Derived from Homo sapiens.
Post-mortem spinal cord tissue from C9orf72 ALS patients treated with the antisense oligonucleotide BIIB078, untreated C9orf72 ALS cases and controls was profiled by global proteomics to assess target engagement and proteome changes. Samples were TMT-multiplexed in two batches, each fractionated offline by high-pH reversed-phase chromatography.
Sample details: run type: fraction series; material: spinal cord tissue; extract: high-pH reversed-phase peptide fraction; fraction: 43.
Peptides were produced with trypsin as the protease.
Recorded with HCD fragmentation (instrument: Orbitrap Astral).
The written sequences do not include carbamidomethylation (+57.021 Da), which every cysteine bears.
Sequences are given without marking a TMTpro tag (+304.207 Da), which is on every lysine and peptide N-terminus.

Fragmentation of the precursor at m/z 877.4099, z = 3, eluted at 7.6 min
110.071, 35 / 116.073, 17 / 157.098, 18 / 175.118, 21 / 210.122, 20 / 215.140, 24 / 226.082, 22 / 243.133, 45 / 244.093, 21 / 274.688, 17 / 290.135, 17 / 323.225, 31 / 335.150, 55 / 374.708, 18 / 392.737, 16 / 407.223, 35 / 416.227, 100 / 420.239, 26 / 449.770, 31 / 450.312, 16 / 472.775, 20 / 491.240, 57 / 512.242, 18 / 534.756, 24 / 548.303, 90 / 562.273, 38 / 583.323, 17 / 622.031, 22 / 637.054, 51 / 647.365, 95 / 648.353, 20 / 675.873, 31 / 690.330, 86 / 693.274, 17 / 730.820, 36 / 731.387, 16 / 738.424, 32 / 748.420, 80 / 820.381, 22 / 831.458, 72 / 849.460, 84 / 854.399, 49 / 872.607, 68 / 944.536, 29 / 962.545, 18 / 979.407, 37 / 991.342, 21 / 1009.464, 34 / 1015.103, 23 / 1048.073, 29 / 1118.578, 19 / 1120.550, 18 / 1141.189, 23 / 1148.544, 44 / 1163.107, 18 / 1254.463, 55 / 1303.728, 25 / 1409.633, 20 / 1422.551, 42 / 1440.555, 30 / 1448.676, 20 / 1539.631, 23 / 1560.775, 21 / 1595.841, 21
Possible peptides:
1) DQVTTLEVSVCDCEGAAGVCR (confidence 0.99)
Monoisotopic mass: 2629.2107 Da
Taxon: Homo sapiens
Residues the ladder does not order: S9-V10, C11-D12, C13-E14, G15-A16, G18-V19
Explained peaks:
110.071, 35 ? / 116.073, 17 ? / 157.098, 18 internal-GV / 175.118, 21 y1 / 210.122, 20 ? / 215.140, 24 internal-TL / 226.082, 22 ? / 243.133, 45 internal-LE / 244.093, 21 ? / 274.688, 17 ? / 290.135, 17 ? / 323.225, 31 ? / 335.150, 55 y2 / 374.708, 18 ? / 392.737, 16 ? / 407.223, 35 ? / 416.227, 100 ? / 420.239, 26 b1 / 449.770, 31 ? / 450.312, 16 ? / 472.775, 20 ? / 491.240, 57 y4 / 512.242, 18 ? / 534.756, 24 ? / 548.303, 90 b2 / 562.273, 38 y5 / 583.323, 17 ? / 622.031, 22 ? / 637.054, 51 ? / 647.365, 95 b3 / 648.353, 20 ? / 675.873, 31 ? / 690.330, 86 y7 / 693.274, 17 ? / 730.820, 36 ? / 731.387, 16 b4-NH3 / 738.424, 32 ? / 748.420, 80 b4 / 820.381, 22 ? / 831.458, 72 b5-H2O / 849.460, 84 b5 / 854.399, 49 ? / 872.607, 68 ? / 944.536, 29 b6-H2O / 962.545, 18 b6 / 979.407, 37 y9 / 991.342, 21 ? / 1009.464, 34 ? / 1015.103, 23 ? / 1048.073, 29 ? / 1118.578, 19 ? / 1120.550, 18 ? / 1141.189, 23 ? / 1148.544, 44 ? / 1163.107, 18 ? / 1254.463, 55 y11 / 1303.728, 25 ? / 1409.633, 20 ? / 1422.551, 42 y13-H2O / 1440.555, 30 y13 / 1448.676, 20 ? / 1539.631, 23 y14 / 1560.775, 21 ? / 1595.841, 21 ?